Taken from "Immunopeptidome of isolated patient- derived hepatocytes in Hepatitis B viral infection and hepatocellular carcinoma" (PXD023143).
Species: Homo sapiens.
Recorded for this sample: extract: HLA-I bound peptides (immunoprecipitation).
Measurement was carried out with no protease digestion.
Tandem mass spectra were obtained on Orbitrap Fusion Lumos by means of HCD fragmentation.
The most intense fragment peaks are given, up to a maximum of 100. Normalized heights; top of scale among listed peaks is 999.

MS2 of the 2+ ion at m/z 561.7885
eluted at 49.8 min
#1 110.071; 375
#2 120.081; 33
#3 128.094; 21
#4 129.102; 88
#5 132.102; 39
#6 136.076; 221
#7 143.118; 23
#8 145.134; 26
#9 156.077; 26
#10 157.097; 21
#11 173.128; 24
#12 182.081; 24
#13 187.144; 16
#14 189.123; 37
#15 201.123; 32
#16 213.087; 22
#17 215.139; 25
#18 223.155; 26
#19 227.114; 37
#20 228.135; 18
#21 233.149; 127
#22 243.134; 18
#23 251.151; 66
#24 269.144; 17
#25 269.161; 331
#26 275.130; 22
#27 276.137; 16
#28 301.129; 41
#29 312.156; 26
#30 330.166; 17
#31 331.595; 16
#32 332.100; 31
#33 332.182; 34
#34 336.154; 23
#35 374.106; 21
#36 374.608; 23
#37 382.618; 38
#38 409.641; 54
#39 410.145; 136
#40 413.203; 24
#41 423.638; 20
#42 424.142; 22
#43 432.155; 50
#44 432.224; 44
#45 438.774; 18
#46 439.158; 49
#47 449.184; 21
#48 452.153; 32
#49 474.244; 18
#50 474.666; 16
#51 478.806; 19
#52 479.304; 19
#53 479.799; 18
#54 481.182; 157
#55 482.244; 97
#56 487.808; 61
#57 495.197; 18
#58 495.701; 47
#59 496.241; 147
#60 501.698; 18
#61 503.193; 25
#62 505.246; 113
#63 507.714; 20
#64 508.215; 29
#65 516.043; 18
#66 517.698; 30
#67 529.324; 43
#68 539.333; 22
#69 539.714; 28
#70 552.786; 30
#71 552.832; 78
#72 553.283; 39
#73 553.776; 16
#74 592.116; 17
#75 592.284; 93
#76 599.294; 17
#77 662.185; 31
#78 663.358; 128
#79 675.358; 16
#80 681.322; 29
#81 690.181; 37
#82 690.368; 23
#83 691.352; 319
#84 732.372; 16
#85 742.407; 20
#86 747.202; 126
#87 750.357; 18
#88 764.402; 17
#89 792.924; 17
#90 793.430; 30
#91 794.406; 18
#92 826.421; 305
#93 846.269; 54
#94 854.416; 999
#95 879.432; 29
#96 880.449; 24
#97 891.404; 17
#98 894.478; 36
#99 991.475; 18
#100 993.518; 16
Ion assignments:
m/z 132.102: y1 +L
m/z 269.161: y2 +H
m/z 432.224: y3 +Y
m/z 732.372: y6 +SNV
m/z 879.432: y7 +F
m/z 592.284: b5
m/z 691.352: b6 +V
m/z 854.416: b7 +Y
m/z 991.475: b8 +H
m/z 496.241: b8++
m/z 251.151: y2-H2O
m/z 227.114: b2-NH3
m/z 663.358: a6
m/z 826.421: a7
m/z 552.786: precursor-H2O++
m/z 301.129: int(YH)
m/z 110.071: Imm-H
m/z 120.081: Imm-F
m/z 136.076: Imm-Y
m/z 553.283: precursor-H2O++ isotope
Best candidate: SRFSNVYHL
Posterior probability: 99%
Runners-up: none close
Modified residues: none | Molecular formula: C51H75N15O14 | Explained intensity: 55% | Bond coverage: 6 of 8 | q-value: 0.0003 | Source protein: PITH domain-containing protein 1 (PITHD1, Q9GZP4) | Position in protein: 144-152 | Neutral mass: 1121.562 Da | Residues whose order the peaks leave open: S1-R2, S4-N5